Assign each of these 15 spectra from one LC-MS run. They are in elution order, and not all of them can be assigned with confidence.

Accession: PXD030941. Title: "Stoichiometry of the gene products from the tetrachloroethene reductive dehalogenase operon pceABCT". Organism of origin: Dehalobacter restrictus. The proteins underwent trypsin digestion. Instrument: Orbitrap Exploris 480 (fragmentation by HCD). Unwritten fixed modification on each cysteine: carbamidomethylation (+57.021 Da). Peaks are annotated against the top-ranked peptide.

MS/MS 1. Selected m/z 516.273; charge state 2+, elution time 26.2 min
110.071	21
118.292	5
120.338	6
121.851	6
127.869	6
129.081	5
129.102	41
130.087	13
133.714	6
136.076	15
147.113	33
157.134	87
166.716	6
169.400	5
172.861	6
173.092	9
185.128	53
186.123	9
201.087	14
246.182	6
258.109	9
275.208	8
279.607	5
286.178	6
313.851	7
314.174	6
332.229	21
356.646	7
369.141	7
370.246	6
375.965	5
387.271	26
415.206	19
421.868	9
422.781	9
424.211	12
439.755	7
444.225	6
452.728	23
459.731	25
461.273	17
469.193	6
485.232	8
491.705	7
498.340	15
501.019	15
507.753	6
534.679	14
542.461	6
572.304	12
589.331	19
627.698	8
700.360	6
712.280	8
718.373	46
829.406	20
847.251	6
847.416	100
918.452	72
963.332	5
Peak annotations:
- 129.102: y1-H2O
- 130.087: y1-NH3
- 147.113: y1
- 157.134: a2
- 173.092: int(AE-CO)
- 185.128: b2
- 186.123: int(GK)
- 201.087: int(AE)
- 258.109: int(EQ)
- 275.208: y2
- 286.178: a3
- 314.174: b3
- 332.229: y3
- 415.206: y7-H2O 2+
- 424.211: y7 2+
- 459.731: y8 2+
- 461.273: y4
- 572.304: y5-NH3
- 589.331: y5
- 700.360: y6-H2O
- 718.373: y6
- 829.406: y7-H2O
- 847.416: y7
- 918.452: y8
Putative peptide: LAEEQEGKK (secure)

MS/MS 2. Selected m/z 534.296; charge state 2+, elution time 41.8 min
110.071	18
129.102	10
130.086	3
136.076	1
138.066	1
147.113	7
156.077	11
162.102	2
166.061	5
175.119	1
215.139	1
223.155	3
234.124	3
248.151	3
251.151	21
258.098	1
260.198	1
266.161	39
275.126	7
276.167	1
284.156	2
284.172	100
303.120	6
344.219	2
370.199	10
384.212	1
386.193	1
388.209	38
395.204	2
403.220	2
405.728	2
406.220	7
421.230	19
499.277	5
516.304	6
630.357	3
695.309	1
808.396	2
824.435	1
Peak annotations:
- 110.071: immonium H
- 129.102: y1-H2O
- 130.086: y1-NH3
- 147.113: y1
- 260.198: y2
- 395.204: b4
- 405.728: y7 2+
- 695.309: b7
- 808.396: b8
Putative peptide: SGIHQDGILK (probable)

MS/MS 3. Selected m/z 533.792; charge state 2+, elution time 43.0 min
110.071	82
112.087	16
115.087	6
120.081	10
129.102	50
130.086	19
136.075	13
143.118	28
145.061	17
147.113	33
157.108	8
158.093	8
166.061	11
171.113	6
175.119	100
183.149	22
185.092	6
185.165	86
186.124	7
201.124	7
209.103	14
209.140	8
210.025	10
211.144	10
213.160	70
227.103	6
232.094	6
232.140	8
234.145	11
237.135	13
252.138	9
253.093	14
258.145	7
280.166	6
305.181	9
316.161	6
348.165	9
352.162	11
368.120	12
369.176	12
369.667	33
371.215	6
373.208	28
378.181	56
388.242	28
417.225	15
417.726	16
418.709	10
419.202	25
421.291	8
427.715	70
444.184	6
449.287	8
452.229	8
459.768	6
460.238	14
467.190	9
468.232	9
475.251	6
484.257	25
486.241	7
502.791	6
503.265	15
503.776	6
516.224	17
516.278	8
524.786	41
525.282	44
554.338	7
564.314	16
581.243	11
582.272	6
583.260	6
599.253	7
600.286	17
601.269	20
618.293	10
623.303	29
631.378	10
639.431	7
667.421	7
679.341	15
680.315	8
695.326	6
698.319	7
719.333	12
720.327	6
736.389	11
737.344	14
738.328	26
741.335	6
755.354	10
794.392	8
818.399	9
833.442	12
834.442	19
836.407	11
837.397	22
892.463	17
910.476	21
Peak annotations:
- 110.071: immonium H
- 112.087: immonium R-NH3
- 157.108: y1-H2O
- 158.093: y1-NH3
- 175.119: y1
- 185.165: a2
- 209.140: int(VH-CO)
- 213.160: b2
- 237.135: int(VH)
- 252.138: y4 2+
- 253.093: int(HD)
- 352.162: int(VHD)
- 368.120: int(HDD)
- 369.176: y6-H2O 2+
- 369.667: y6-NH3 2+
- 371.215: y3-NH3
- 378.181: y6 2+
- 388.242: y3
- 418.709: y7-H2O 2+
- 419.202: y7-NH3 2+
- 421.291: a4
- 427.715: y7 2+
- 444.184: int(DDGR)
- 449.287: b4
- 467.190: int(VHDD)
- 475.251: y8-H2O 2+
- 484.257: y8 2+
- 486.241: y4-NH3
- 503.265: y4
- 524.786: precursor-H2O 2+
- 525.282: precursor-NH3 2+
- 564.314: b5
- 600.286: y5-H2O
- 601.269: y5-NH3
- 618.293: y5
- 679.341: b6
- 737.344: y6-H2O
- 738.328: y6-NH3
- 755.354: y6
- 836.407: y7-H2O
- 837.397: y7-NH3
- 892.463: b8
Putative peptide: VIVHDDGRR (secure)

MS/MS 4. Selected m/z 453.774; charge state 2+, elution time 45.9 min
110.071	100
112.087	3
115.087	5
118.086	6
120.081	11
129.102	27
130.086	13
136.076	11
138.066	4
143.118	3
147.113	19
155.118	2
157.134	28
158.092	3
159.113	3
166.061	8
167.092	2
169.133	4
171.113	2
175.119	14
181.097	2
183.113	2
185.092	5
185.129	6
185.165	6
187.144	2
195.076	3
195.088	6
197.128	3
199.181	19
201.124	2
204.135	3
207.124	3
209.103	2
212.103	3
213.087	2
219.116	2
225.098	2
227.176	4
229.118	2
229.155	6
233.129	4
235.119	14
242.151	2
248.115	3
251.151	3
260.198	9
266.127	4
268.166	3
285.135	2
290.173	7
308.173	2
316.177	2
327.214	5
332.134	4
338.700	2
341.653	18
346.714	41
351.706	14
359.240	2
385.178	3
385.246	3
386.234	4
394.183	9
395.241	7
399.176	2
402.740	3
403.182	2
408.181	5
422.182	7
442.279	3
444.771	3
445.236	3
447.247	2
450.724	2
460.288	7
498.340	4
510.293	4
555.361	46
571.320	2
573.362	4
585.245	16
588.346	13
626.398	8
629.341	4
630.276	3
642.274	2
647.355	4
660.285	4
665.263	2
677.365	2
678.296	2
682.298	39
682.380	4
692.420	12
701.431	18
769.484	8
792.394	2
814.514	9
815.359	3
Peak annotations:
- 110.071: immonium H
- 129.102: y1-H2O
- 130.086: y1-NH3
- 147.113: y1
- 207.124: a2
- 235.119: b2
- 260.198: y2
- 268.166: int(PVA)
- 316.177: b3-H2O
- 385.246: y7 2+
- 444.771: precursor-H2O 2+
- 510.293: int(PVALE)
- 573.362: y5
- 629.341: b6-H2O
- 647.355: b6
- 769.484: y7
Putative peptide: HPVALELK (uncertain)

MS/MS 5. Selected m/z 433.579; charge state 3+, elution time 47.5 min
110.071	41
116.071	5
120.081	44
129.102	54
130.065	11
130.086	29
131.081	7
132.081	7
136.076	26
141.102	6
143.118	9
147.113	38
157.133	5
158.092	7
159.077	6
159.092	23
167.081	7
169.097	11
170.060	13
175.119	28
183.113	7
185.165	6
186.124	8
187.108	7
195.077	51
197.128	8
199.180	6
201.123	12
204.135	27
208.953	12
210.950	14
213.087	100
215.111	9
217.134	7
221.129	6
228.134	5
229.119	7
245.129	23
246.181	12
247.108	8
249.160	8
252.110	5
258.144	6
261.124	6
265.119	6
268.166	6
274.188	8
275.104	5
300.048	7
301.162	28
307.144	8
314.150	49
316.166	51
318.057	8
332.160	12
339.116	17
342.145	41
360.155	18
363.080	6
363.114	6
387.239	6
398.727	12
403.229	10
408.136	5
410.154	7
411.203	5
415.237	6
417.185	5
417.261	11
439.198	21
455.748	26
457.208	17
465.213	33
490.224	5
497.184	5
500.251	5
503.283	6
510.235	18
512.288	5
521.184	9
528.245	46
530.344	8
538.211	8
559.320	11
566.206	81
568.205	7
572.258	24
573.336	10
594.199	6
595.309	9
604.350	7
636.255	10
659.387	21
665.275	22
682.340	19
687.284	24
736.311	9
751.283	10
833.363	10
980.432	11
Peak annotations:
- 110.071: immonium H
- 120.081: immonium F
- 129.102: y1-H2O
- 130.086: y1-NH3
- 147.113: y1
- 258.144: y2-H2O
- 398.727: b6 2+
- 417.261: b3
- 455.748: b7 2+
- 503.283: y4
- 512.288: b8 2+
- 530.344: b4
- 659.387: b5
Putative peptide: RFLLEHNLEK (probable)

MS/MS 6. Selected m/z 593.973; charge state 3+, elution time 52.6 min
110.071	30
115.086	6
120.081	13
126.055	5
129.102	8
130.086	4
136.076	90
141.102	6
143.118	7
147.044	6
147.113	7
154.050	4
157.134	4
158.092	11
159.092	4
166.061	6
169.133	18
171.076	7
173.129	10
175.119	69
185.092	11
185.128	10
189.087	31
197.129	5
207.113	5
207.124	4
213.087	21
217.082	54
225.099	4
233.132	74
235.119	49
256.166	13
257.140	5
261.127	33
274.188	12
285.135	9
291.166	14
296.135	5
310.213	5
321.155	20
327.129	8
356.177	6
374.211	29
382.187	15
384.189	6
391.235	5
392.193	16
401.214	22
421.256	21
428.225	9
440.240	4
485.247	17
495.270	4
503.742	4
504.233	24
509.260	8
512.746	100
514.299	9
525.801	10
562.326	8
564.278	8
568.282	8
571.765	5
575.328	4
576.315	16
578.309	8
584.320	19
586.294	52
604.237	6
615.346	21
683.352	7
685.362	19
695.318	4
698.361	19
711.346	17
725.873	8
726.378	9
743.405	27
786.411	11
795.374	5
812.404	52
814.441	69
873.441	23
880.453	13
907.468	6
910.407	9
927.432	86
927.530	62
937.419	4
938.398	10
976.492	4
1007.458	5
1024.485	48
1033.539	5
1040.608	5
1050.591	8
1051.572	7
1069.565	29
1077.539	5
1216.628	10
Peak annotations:
- 110.071: immonium H
- 120.081: immonium F
- 129.102: y1-H2O
- 130.086: y1-NH3
- 147.113: y1
- 189.087: a2
- 217.082: b2
- 285.135: y6-NH3 2+
- 291.166: y3
- 296.135: int(TGH)
- 356.177: b6 2+
- 382.187: int(PHF)
- 428.225: y4
- 485.247: y5
- 495.270: int(IPHF)
- 564.278: b5
- 568.282: y6-H2O
- 578.309: int(PHFPV)
- 586.294: y6
- 683.352: a6
- 685.362: y7
- 711.346: b6
- 725.873: y14 2+
- 726.378: y14 2+ isotope
- 786.411: y8
- 873.441: y9
- 907.468: b8
- 976.492: b9-H2O
- 1069.565: y11
- 1077.539: b10-H2O
- 1216.628: y12
Putative peptide: SEIPHFPVSTVTGHSGK (secure)

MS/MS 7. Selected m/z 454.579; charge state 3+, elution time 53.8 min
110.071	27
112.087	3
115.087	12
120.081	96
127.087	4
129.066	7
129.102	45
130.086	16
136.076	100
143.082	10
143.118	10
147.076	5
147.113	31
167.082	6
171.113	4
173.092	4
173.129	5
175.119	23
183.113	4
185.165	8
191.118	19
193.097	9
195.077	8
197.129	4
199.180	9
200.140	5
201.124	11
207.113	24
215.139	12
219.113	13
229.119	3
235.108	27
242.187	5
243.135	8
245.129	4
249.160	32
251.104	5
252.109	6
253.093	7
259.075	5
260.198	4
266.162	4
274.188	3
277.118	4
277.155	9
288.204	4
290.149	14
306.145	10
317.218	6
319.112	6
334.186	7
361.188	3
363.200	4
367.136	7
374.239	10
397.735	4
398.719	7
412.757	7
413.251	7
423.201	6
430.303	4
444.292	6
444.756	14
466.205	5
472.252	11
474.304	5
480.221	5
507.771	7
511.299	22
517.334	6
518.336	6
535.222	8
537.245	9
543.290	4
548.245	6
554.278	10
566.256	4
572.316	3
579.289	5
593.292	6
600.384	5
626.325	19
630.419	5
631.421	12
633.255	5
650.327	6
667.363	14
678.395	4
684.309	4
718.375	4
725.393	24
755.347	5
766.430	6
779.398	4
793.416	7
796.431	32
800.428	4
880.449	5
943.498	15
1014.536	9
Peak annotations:
- 110.071: immonium H
- 115.087: int(AA-CO)
- 120.081: immonium F
- 129.102: y1-H2O
- 130.086: y1-NH3
- 136.076: immonium Y
- 143.082: int(AA)
- 143.118: int(AV-CO)
- 147.113: y1
- 171.113: int(AV)
- 191.118: int(AF-CO)
- 207.113: int(YA-CO)
- 219.113: int(AF)
- 235.108: int(YA)
- 242.187: y2-H2O
- 249.160: a2
- 252.109: int(HN)
- 253.093: int(DH)
- 260.198: y2
- 277.155: b2
- 290.149: int(AAF)
- 306.145: int(YAA)
- 361.188: int(AAFA)
- 363.200: y6 2+
- 367.136: int(DHN)
- 374.239: y3
- 398.719: y7 2+
- 423.201: int(AVDH)
- 466.205: int(VDHN)
- 472.252: y8 2+
- 480.221: int(DHNI)
- 507.771: y9 2+
- 511.299: y4
- 543.290: y10 2+
- 626.325: y5
- 725.393: y6
- 779.398: y7-NH3
- 796.431: y7
- 943.498: y8
- 1014.536: y9
Putative peptide: IYAAFAVDHNIK (secure)

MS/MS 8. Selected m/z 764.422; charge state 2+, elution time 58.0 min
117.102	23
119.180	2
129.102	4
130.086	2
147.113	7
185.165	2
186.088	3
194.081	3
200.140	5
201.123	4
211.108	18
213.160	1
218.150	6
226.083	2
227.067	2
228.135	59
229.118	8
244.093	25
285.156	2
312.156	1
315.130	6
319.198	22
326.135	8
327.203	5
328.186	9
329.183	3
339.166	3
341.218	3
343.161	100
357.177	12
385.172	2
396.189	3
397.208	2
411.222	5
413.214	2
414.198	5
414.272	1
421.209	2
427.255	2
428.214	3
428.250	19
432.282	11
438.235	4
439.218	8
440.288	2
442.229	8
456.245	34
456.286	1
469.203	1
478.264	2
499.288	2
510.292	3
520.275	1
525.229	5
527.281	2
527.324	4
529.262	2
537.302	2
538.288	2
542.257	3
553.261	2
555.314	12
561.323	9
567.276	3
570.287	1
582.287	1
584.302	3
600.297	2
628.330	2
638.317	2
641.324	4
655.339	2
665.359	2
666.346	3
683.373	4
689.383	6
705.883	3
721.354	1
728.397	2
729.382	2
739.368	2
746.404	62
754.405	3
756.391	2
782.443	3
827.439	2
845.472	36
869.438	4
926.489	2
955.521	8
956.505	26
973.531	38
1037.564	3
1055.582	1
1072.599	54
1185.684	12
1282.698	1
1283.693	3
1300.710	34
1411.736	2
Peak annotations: none
Putative peptide: unknown

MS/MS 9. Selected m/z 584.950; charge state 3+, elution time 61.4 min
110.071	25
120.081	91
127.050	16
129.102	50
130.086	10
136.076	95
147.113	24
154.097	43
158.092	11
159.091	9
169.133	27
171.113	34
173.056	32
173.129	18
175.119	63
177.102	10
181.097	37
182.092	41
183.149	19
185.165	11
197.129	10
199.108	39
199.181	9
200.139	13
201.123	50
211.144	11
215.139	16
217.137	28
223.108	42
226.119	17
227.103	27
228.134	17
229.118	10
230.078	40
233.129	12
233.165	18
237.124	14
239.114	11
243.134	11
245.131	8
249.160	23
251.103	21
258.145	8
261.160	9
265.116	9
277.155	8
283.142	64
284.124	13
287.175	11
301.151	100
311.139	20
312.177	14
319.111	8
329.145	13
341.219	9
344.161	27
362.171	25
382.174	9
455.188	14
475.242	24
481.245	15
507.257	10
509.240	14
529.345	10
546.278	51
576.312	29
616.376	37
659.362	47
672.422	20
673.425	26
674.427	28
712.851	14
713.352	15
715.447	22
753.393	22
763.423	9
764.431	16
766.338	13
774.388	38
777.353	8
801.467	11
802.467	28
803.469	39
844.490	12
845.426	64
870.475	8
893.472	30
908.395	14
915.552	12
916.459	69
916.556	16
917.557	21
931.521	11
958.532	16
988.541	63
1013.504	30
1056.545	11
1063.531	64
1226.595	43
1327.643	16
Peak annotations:
- 110.071: immonium H
- 120.081: immonium F
- 136.076: immonium Y
- 158.092: y1-NH3
- 173.056: b2
- 175.119: y1
- 230.078: b3
- 301.151: a4
- 312.177: y2
- 329.145: b4
- 344.161: int(PTY-H2O)
- 362.171: int(PTY)
- 382.174: int(YFA)
- 475.242: y3
- 509.240: b6-H2O
- 546.278: y4
- 659.362: y5
- 712.851: y12 2+
- 713.352: y12 2+ isotope
- 774.388: y6
- 845.426: y7
- 916.459: y8
- 1063.531: y9
- 1226.595: y10
- 1327.643: y11
Putative peptide: GN[Deamidated]GVPTYFAADIAYHR (secure)

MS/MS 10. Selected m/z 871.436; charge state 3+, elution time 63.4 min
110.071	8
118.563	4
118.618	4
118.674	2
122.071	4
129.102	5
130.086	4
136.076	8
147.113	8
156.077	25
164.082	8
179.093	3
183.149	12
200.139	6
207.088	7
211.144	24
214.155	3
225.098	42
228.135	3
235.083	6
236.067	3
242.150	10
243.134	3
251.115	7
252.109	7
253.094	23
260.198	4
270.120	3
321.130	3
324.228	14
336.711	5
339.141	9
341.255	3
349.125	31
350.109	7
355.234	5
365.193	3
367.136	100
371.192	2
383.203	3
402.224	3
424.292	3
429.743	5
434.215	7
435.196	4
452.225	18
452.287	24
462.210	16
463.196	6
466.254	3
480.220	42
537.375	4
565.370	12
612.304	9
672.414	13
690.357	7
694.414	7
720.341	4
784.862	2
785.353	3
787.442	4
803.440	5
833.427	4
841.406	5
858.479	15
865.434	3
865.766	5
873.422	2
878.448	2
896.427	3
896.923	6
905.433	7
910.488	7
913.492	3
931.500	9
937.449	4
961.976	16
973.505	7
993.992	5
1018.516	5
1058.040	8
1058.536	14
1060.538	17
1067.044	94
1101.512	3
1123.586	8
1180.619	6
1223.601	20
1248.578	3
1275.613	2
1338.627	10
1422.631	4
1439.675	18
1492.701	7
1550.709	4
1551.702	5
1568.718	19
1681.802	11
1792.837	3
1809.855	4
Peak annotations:
- 110.071: immonium H
- 129.102: y1-H2O
- 130.086: y1-NH3
- 136.076: immonium Y
- 147.113: y1
- 183.149: int(IP-CO)
- 200.139: int(NI-CO)
- 211.144: int(IP)
- 214.155: int(LQ-CO)
- 225.098: a2
- 228.135: int(NI)
- 235.083: b2-H2O
- 236.067: b2-NH3
- 242.150: int(LQ)
- 243.134: int(IE)
- 252.109: int(HN)
- 253.094: b2
- 260.198: y2
- 324.228: int(IPL)
- 336.711: y5 2+
- 339.141: a3
- 349.125: b3-H2O
- 350.109: b3-NH3
- 355.234: int(LLQ)
- 365.193: int(HNI)
- 367.136: b3
- 371.192: int(QIE)
- 402.224: b7 2+
- 429.743: y7 2+
- 452.225: a4
- 452.287: int(PLLQ)
- 462.210: b4-H2O
- 463.196: b4-NH3
- 466.254: b8 2+
- 480.220: b4
- 565.370: int(PLLQI)
- 612.304: y10 2+
- 672.414: y5
- 690.357: b6
- 694.414: int(PLLQIE)
- 720.341: y12 2+
- 784.862: y13 2+
- 787.442: y6
- 803.440: b7
- 841.406: y14 2+
- 858.479: y7
- 865.434: precursor-H2O 3+
- 865.766: precursor-NH3 3+
- 896.427: y15-H2O 2+
- 896.923: y15-NH3 2+
- 905.433: y15 2+
- 913.492: b8-H2O
- 931.500: b8
- 961.976: y16 2+
- 973.505: y8
- 1018.516: y17 2+
- 1058.040: y18-H2O 2+
- 1058.536: y18-NH3 2+
- 1060.538: y9
- 1067.044: y18 2+
- 1123.586: y19 2+
- 1223.601: y10
- 1338.627: y11
- 1439.675: y12
- 1550.709: y13-H2O
- 1551.702: y13-NH3
- 1568.718: y13
- 1681.802: y14
- 1792.837: y15-NH3
- 1809.855: y15
Putative peptide: N[Deamidated]HNIPLLQIETDYSDADRQQIK (probable)

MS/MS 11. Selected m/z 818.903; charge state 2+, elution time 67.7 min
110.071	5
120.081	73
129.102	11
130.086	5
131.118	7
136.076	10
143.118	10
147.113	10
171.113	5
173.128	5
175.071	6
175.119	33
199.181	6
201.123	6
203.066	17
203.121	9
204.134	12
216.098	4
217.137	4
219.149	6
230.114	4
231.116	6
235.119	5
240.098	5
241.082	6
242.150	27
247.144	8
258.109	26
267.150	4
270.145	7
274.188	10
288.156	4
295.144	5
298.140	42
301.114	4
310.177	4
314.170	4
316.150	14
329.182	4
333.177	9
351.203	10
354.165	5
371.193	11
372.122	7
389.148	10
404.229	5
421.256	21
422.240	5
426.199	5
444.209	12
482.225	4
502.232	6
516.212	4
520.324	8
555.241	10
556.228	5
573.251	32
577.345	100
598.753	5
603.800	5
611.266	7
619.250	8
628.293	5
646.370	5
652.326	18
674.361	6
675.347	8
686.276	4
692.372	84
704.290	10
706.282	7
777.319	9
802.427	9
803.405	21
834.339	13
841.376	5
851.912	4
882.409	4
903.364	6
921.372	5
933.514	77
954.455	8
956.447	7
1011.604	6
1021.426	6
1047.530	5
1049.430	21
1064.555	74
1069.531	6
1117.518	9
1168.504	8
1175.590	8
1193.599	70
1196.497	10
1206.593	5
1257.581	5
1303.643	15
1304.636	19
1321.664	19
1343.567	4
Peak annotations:
- 120.081: immonium F
- 173.128: int(SL-CO)
- 175.071: a2
- 175.119: y1
- 201.123: int(SL)
- 203.066: b2
- 219.149: int(VF-CO)
- 230.114: int(QE-CO)
- 240.098: int(QE-H2O)
- 242.150: int(LQ)
- 247.144: int(VF)
- 258.109: int(QE)
- 274.188: y2
- 288.156: a3
- 298.140: b3-H2O
- 301.114: int(QN[Deamidated]G)
- 316.150: b3
- 329.182: int(SLQ)
- 371.193: int(LQE)
- 389.148: int(QEM)
- 404.229: y3-NH3
- 421.256: y3
- 426.199: b4-H2O
- 444.209: b4
- 502.232: int(LQEM)
- 520.324: y4
- 555.241: b5-H2O
- 556.228: b5-NH3
- 573.251: b5
- 577.345: y5
- 652.326: y11-H2O 2+
- 675.347: y6-NH3
- 686.276: b6-H2O
- 692.372: y6
- 704.290: b6
- 803.405: y7-NH3
- 933.514: y8
- 1047.530: y9-NH3
- 1064.555: y9
- 1175.590: y10-H2O
- 1193.599: y10
- 1303.643: y11-H2O
- 1304.636: y11-NH3
- 1321.664: y11
Putative peptide: DSLQEMIQN[Deamidated]GVFVR (secure)

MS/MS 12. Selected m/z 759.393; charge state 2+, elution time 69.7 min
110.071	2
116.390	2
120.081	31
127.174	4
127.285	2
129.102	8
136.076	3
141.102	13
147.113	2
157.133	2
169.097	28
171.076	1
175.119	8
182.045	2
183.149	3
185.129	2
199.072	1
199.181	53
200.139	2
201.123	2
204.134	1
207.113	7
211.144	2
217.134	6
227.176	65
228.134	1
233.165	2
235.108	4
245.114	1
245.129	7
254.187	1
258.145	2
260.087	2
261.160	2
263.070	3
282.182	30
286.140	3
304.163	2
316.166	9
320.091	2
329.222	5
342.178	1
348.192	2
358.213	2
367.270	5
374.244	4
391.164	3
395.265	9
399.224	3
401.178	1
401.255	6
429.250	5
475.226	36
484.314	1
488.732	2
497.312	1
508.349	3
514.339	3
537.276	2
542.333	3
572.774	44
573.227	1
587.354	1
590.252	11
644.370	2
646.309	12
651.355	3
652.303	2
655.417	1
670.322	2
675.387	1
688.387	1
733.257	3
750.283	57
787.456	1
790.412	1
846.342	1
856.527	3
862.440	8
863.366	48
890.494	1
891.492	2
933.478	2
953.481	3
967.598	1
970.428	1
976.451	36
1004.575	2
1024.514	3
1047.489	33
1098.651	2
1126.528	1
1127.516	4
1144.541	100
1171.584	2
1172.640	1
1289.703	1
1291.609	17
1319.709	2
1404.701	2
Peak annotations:
- 120.081: immonium F
- 141.102: int(PA-CO)
- 157.133: int(AL-CO)
- 169.097: int(PA)
- 175.119: y1
- 185.129: int(AL)
- 199.181: a2
- 217.134: int(FP-CO)
- 227.176: b2
- 233.165: int(LF-CO)
- 245.129: int(FP)
- 261.160: int(LF)
- 282.182: int(PAL)
- 304.163: y2
- 316.166: int(FPA)
- 358.213: int(LFP)
- 374.244: b3
- 395.265: int(PALI)
- 401.178: y3-NH3
- 429.250: int(LFPA)
- 475.226: y4
- 488.732: y8 2+
- 514.339: a5
- 542.333: b5
- 572.774: y10 2+
- 573.227: y5-NH3
- 590.252: y5
- 646.309: y11 2+
- 655.417: b6
- 670.322: int(PALICN[Deamidated])
- 733.257: y6-NH3
- 750.283: y6
- 846.342: y7-NH3
- 863.366: y7
- 976.451: y8
- 1047.489: y9
- 1126.528: y10-H2O
- 1127.516: y10-NH3
- 1144.541: y10
- 1291.609: y11
- 1404.701: y12
Putative peptide: ILFPALICN[Deamidated]GNER (secure)

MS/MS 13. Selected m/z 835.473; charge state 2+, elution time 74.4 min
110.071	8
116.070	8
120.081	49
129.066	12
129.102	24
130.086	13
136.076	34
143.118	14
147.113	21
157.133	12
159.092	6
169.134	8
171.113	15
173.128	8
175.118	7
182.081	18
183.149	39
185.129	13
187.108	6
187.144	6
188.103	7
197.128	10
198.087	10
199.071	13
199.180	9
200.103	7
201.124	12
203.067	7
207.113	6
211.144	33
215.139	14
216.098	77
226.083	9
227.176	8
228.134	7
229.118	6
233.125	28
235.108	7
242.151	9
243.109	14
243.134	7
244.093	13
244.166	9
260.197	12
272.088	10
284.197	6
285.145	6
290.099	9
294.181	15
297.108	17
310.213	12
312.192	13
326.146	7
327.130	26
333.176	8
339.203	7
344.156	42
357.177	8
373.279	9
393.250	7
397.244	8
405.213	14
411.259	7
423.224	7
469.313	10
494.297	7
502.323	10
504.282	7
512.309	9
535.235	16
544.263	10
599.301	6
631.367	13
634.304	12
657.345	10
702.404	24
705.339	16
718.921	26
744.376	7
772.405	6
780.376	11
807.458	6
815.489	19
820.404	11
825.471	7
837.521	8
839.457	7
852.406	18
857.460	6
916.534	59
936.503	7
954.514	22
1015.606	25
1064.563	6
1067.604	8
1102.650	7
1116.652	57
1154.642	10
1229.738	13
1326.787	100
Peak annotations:
- 129.102: y1-H2O
- 130.086: y1-NH3
- 147.113: y1
- 188.103: a2
- 198.087: b2-H2O
- 199.071: b2-NH3
- 216.098: b2
- 260.197: y2
- 294.181: int(PIT-H2O)
- 312.192: int(PIT)
- 326.146: b3-H2O
- 327.130: b3-NH3
- 339.203: int(QPI)
- 344.156: b3
- 373.279: y3
- 411.259: int(PITV)
- 502.323: y4
- 512.309: int(PITVT)
- 631.367: y5
- 702.404: y6
- 718.921: y13-H2O 2+
- 815.489: y7
- 916.534: y8
- 1015.606: y9
- 1116.652: y10
- 1229.738: y11
- 1326.787: y12
Putative peptide: TNQPITVTLAEEILK (secure)

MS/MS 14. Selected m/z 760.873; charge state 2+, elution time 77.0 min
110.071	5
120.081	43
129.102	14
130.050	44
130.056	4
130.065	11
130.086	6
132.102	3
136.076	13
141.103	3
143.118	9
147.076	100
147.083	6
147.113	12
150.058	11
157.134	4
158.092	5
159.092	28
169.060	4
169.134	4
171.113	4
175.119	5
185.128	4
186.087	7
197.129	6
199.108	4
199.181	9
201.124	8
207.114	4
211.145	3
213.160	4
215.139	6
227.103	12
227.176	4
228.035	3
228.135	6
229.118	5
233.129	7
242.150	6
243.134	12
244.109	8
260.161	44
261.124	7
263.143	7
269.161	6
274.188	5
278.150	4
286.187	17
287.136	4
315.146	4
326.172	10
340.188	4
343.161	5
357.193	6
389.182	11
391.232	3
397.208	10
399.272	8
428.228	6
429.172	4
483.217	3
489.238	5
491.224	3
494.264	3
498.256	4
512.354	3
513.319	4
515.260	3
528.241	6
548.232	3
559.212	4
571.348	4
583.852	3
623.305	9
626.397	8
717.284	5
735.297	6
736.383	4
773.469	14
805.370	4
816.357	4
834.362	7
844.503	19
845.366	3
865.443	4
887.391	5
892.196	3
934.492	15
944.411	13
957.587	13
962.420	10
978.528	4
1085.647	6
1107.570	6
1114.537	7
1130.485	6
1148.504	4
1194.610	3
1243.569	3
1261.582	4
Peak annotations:
- 120.081: immonium F
- 130.050: y1-NH3
- 143.118: int(VA-CO)
- 147.076: y1
- 158.092: int(GQ-CO)
- 159.092: immonium W
- 171.113: int(VA)
- 186.087: int(GQ)
- 199.181: int(LL-CO)
- 227.176: int(LL)
- 228.135: int(VAG)
- 242.150: y2-H2O
- 243.134: y2-NH3
- 244.109: int(GW)
- 260.161: y2
- 287.136: b3
- 315.146: int(AGW)
- 343.161: int(DVAG)
- 357.193: int(GWL)
- 428.228: int(AGWL)
- 491.224: b5
- 717.284: b7-H2O
- 735.297: b7
- 816.357: b8-H2O
- 834.362: b8
- 887.391: b9-H2O
- 944.411: b10-H2O
- 962.420: b10
- 1130.485: b11-H2O
- 1148.504: b11
- 1243.569: b12-H2O
- 1261.582: b12
Putative peptide: TGQGFEDVAGWLLQ (secure)

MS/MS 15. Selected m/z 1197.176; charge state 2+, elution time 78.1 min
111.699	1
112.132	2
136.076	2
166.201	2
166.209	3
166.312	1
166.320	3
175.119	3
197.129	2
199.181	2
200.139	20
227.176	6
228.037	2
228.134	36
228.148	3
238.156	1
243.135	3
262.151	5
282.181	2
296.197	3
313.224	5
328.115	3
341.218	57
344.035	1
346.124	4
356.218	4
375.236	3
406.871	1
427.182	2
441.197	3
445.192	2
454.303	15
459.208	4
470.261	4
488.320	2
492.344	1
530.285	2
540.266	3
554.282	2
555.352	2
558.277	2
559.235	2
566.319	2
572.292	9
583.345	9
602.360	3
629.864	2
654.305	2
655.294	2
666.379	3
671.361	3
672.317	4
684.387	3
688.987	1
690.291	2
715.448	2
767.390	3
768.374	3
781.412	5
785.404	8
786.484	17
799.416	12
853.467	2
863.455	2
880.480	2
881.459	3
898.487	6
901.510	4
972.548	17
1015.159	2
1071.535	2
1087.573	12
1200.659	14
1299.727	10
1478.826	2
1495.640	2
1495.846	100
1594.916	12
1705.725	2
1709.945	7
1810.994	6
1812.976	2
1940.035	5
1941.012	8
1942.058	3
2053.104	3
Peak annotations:
- 175.119: y1
- 197.129: int(VP)
- 199.181: int(IL-CO)
- 200.139: a2
- 227.176: int(IL)
- 228.134: b2
- 243.135: int(IE)
- 262.151: y2
- 296.197: int(VPV)
- 313.224: a3
- 328.115: int(ETD-H2O)
- 341.218: b3
- 346.124: int(ETD)
- 356.218: int(LIE)
- 375.236: y3
- 445.192: int(ETDV)
- 454.303: b4
- 459.208: int(IETD)
- 488.320: y4
- 555.352: a5
- 566.319: b5-NH3
- 583.345: b5
- 602.360: y5
- 666.379: b6-H2O
- 684.387: b6
- 715.448: y6
- 781.412: b7-H2O
- 786.484: y7
- 799.416: b7
- 880.480: b8-H2O
- 881.459: b8-NH3
- 898.487: b8
- 901.510: y8
- 972.548: y9
- 1087.573: y10
- 1200.659: y11
- 1299.727: y12
- 1478.826: y14-NH3
- 1495.846: y14
- 1594.916: y15
- 1709.945: y16
- 1810.994: y17
- 1940.035: y18
- 2053.104: y19
Putative peptide: NILIETDVPVVLDADALNLISR (probable)